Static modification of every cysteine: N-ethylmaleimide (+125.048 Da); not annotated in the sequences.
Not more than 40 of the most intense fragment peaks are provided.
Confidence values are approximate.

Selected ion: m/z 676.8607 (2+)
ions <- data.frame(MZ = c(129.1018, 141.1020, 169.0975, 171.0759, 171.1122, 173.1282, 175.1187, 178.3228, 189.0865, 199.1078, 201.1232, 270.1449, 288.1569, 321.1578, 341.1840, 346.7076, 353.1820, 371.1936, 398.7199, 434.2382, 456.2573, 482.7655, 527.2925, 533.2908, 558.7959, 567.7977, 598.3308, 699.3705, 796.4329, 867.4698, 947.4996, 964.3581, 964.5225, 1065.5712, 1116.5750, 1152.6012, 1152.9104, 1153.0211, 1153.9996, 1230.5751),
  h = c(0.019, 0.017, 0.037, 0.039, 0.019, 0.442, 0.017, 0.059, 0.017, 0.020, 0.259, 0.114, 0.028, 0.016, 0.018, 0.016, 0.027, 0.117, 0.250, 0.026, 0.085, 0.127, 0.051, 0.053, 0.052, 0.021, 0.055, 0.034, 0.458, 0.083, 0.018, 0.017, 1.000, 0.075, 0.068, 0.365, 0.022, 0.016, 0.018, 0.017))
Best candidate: TVSTPAPTAAPSPR
Estimated confidence: 99%
Modified residues: none; Elemental formula: C58H97N17O20; Theoretical neutral mass: 1351.7096 Da; Cleavages seen: 9 of 13; Order not shown by the fragments: T1-V2, P7-T8, P11-P13
Identified fragments:
| m/z | ion |
|---|---|
| 964.5225 | y10 |
| 796.4329 | y8 |
| 173.1282 | a2 |
| 1152.6012 | y12 |
| 201.1232 | b2 |
| 398.7199 | y8²⁺ |
| 482.7655 | y10²⁺ |
| 371.1936 | b4-H2O |
| 270.1449 | b3-H2O |
| 456.2573 | y4 |
| 867.4698 | y9 |
| 1065.5712 | y11 |
| 598.3308 | y6 |
| 533.2908 | y11²⁺ |
| 527.2925 | y5 |
| 171.0759 | internal ST-H2O |
| 169.0975 | internal PA |
| 288.1569 | b3 |
| 353.1820 | internal APSP |
| 434.2382 | y9²⁺ |
| 567.7977 | y12-H2O²⁺ |
| 199.1078 | internal TP |
| 171.1122 | internal TP-CO |
| 947.4996 | y10-NH3 |
| 341.1840 | y7-H2O²⁺ |
| 175.1187 | y1 |
| 189.0865 | internal ST |
| 141.1020 | internal PA-CO |

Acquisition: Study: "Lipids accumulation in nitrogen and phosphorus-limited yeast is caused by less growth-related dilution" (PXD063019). Species listed for the study: Yarrowia lipolytica and Rhodotorula toruloides. The sample: strain: IFO0880; material: cells; method: label-free data-dependent acquisition, Orbitrap Fusion Lumos. The protease used was trypsin. The peptide ions were fragmented by HCD.